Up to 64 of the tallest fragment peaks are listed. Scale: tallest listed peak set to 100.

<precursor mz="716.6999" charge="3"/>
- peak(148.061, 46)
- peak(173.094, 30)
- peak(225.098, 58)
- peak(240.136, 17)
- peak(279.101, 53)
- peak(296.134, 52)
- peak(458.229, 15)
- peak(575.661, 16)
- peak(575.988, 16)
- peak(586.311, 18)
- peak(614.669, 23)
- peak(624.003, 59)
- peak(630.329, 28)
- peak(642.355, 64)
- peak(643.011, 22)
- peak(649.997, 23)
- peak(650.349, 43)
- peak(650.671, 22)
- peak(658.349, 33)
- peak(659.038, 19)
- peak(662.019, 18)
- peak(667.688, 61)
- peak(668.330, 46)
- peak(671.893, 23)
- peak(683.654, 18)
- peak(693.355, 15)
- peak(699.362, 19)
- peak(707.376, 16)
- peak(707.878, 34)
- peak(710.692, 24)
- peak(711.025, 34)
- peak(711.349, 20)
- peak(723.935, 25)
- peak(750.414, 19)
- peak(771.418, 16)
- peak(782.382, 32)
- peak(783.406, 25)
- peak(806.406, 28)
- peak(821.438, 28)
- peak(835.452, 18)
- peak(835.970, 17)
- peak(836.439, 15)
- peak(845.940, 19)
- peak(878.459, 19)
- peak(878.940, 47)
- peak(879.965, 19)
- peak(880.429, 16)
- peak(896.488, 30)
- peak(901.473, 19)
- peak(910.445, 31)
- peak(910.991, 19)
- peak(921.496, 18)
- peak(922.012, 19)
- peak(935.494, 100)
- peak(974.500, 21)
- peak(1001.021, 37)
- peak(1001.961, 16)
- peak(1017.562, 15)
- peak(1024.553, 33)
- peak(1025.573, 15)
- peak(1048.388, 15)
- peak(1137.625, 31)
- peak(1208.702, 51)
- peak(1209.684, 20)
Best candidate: AEKEKEKIEREKEELME
Estimated confidence: 0.90
Other possibilities: none
Chemical formula: C90H154N24O34S
Precursor mass error: -0.1 ppm
Intensity explained: 24%
Protein: Moesin (MSN, P26038)
Order taken from the database: A1-E2, E6-L15
Peaks accounted for:
y1	148.061
a2	173.094
y2	279.101
b4	458.229
b5	586.311
precursor-18^3+	710.692
precursor-17^3+	711.025
y13^2+	845.940
y14^2+	910.445
b15^2+	935.494
y15^2+	974.500
b16^2+	1001.021

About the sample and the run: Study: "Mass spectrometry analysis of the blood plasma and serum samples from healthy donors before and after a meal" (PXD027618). Origin (species): Homo sapiens. Healthy donors gave serum before a meal and 3, 5, 7 and 9 h after a meal to follow how microbiota-derived (non-human) peptides in the bloodstream change over time after food intake. Serum peptidomes were searched against a combined human and human-microbiota protein database. Recorded for this sample: material: blood serum; clinical group: healthy; extract: endogenous peptides (below 10 kDa ultrafiltrate, C18 desalted). The peptides were measured without protease digestion. Mass spectrometer used: Q Exactive HF.